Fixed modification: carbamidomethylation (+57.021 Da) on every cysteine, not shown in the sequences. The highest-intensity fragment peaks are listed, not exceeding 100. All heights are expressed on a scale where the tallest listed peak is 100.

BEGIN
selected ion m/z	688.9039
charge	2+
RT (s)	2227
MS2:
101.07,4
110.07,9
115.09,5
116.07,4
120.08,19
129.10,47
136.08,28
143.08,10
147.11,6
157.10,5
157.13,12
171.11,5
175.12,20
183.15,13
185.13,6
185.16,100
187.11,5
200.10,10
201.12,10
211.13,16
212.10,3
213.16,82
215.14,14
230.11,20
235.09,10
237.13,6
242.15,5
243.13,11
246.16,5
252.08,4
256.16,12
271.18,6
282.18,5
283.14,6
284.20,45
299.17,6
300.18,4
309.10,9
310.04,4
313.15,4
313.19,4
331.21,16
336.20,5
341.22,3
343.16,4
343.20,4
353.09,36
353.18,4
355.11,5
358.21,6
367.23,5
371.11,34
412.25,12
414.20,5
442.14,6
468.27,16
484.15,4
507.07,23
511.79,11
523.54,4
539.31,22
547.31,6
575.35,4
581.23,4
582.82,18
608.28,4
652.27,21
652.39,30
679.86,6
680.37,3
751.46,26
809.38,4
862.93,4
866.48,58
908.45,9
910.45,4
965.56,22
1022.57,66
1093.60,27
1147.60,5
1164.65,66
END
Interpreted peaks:
ion	m/z
y1 +R	175.12
y3 +GV	331.21
y4 +H	468.27
y5 +A	539.31
y6 +L	652.39
y7 +V	751.46
y8 +D	866.48
y9 +V	965.56
y10 +G	1022.57
y10++	511.79
y11 +A	1093.60
y11++	547.31
y12 +A	1164.65
y12++	582.82
b2 +LV	213.16
b3 +A	284.20
b5 +AG	412.25
a2	185.16
int AA-CO	115.09
int GV-CO	129.10
int AA	143.08
int GV	157.10
int LA-CO	157.13
int VA	171.11
int LA	185.13
int AAG	200.10
int VAA	242.15
int VAAG	299.17
int AGVD	343.16
immonium H	110.07
Best hit: LVAAGVDVLAHGVR
Assignment confidence: 99%
Error: -0.2 ppm
Intensity explained: 63%
Bond coverage: 11 of 13
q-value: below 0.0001
Protein: M38 (Beta-aspartyl dipeptidase) family protein (MXAN_2373, Q1D9T0)
Location: 258-271
Protein's organism: Myxococcus xanthus
Order not shown by the fragments: L1-V2, G12-V13

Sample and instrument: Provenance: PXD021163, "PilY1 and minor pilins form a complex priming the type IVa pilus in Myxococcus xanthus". The sample under study is from Myxococcus xanthus DK 1622. Conditions of this sample: strain: DK1622 derivative. The digest was prepared with trypsin. The instrument was Q Exactive.